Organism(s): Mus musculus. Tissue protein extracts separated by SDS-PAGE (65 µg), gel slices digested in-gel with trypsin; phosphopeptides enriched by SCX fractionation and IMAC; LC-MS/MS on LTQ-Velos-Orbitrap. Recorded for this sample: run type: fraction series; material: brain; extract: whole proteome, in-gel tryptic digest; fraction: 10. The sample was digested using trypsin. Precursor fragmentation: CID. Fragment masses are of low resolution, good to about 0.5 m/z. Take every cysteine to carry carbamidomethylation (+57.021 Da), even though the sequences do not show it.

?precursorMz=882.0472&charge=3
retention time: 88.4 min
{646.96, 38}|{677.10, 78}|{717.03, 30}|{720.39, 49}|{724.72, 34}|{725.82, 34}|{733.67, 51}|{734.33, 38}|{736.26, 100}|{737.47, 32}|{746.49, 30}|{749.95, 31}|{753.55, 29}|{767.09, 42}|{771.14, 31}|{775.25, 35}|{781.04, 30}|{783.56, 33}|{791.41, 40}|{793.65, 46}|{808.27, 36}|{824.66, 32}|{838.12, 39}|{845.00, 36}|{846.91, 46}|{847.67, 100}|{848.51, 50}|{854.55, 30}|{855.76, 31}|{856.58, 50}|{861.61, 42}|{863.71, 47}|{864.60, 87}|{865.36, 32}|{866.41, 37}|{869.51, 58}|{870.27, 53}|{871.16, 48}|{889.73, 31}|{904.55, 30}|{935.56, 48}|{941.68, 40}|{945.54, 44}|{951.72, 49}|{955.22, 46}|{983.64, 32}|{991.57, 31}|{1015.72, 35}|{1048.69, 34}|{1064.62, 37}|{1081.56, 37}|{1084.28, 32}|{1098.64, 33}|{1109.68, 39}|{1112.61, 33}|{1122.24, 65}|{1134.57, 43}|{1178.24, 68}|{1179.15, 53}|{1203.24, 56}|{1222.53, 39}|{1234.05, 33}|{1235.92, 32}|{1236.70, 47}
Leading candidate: ELHDMFMDM[Oxidation]AMLVESQGEMIDR (very low, 30%); else ELHDMFMDMAM[Oxidation]LVESQGEMIDR (very low, 25%); else ELHDMFM[Oxidation]DMAMLVESQGEMIDR (very low, 15%); else ELHDM[Oxidation]FMDMAMLVESQGEMIDR (very low, 15%)
These differ only in where the modification sits.
Precursor neutral mass: 2643.120 Da
Ion assignments for the first candidate: 720.39 (y6), 935.56 (y8), 1064.62 (y9), 904.55 (b7), 855.76 (b14++), 991.57 (b17++), 1178.24 (b20++), 1235.92 (b21++)